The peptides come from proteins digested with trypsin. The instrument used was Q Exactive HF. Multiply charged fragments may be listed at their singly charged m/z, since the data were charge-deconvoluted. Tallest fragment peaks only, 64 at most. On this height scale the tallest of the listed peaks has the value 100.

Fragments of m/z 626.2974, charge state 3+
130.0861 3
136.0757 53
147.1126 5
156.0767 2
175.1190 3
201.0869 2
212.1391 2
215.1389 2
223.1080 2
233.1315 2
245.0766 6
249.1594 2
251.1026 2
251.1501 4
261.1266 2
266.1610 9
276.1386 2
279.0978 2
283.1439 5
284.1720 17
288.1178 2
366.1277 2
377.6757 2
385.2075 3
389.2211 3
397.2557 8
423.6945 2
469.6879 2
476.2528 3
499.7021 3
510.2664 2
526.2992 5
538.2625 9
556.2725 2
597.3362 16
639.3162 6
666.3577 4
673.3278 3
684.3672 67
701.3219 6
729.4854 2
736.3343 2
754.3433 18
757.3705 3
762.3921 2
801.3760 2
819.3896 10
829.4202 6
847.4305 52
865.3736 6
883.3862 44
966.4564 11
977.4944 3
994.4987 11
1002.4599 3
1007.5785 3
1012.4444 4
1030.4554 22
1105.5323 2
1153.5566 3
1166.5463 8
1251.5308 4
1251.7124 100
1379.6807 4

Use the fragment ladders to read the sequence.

The precursor ion at m/z 626.2974 carries charge 3+, so its neutral mass is 1875.870 Da.

For the y series, read from the C-terminus and start from water plus a proton (19.018):
y1 147.1126: +128.0948 = K
y2 284.1720: +137.0594 = H
y3 397.2557: +113.0837 = L/I
y4 526.2992: +129.0435 = E
y5 597.3362: +71.0370 = A
y6 684.3672: +87.0310 = S
y7 847.4305: +163.0633 = Y
y8 994.4987: +147.0682 = F
MH+ minus the last y ion: 882.38 = residues not identified by this step

The b series goes from the N-terminus, and its starting value is a proton (1.007):
b2 276.1386: +275.1313 = a gap (could be F + Q, or K + M(+15.99), in either order)
b3 389.2211: +113.0825 = L/I
b4 476.2528: +87.0317 = S
b5 639.3162: +163.0634 = Y
b6 754.3433: +115.0271 = D
b7 883.3862: +129.0429 = E
b8 1030.4554: +147.0692 = F

So far the sequence reads {275.1313}LSYDEFYSAELHK, with masses in place of the unread parts. L is written for L/I.

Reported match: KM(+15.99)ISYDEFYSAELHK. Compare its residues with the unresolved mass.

275.1313 = KM(+15.99) (calculated 275.130)
The whole peptide comes to 1875.871 Da, against 1875.870 measured.

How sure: confident, 99%
Annotated peaks:
y1 147.1126
y2 284.1720
y3 397.2557
y4 526.2992
y5 597.3362
y6 684.3672
y7 847.4305
y8 994.4987
y11^2 701.3219
y13^2 801.3760
b2 276.1386
b3 389.2211
b4 476.2528
b5 639.3162
b6 754.3433
b6^2 377.6757
b7 883.3862
b8 1030.4554
y1-NH3 130.0861
y2-H2O 266.1610
y6-H2O 666.3577
y7-H2O 829.4202
y9-H2O 1105.5323
b2-CH4SO 212.1391
b6-H2O 736.3343
b7-CH4SO 819.3896
b7-H2O 865.3736
b8-CH4SO 966.4564
b8-H2O 1012.4444
a8 1002.4599
int(AE) 201.0869
int(SY-CO) 223.1080
int(M(+15.99)I-CO) 233.1315
int(DE) 245.0766
int(SY) 251.1026
int(LH) 251.1501
int(M(+15.99)I) 261.1266
int(YD) 279.0978
int(SAE) 288.1178
int(SYD) 366.1277
Imm-Y 136.0757